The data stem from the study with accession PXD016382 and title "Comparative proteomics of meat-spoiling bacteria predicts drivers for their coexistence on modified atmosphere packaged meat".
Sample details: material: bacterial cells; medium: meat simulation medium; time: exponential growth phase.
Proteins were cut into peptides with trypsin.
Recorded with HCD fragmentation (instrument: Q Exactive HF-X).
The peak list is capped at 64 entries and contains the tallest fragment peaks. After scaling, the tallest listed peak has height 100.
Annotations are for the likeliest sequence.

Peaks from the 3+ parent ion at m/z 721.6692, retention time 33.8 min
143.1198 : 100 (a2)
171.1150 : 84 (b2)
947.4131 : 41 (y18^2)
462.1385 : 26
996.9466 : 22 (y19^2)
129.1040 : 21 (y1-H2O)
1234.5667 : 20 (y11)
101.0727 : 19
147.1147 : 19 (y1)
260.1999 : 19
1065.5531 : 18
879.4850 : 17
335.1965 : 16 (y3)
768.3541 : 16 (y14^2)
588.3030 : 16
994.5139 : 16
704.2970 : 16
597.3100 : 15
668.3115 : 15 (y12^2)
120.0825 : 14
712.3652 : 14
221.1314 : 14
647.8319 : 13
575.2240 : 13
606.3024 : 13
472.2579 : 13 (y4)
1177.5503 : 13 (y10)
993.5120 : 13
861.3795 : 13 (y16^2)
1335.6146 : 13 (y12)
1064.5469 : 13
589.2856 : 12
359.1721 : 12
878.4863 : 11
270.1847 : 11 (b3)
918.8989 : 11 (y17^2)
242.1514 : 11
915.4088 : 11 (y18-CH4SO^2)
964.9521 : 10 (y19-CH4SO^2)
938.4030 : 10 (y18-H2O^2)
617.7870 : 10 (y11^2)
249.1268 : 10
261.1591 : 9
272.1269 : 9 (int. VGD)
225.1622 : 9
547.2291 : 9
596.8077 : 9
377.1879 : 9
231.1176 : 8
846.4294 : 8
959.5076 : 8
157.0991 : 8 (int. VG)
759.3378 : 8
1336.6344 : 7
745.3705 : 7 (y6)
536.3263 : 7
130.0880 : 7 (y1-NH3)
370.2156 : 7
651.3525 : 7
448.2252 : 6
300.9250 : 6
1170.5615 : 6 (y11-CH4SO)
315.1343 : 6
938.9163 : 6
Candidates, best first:
#1 AVVGDGEAETGPSM[Oxidation]TSWHSTK	0.98
Chemical formula: C90H139N25O35S; Theoretical neutral mass: 2161.9586 Da; Precursor error: +12.5 ppm; Backbone bonds with an ion: 12 of 20; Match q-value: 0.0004; Neutral mass: 2161.986 Da; Specificity: one end was not made by the enzyme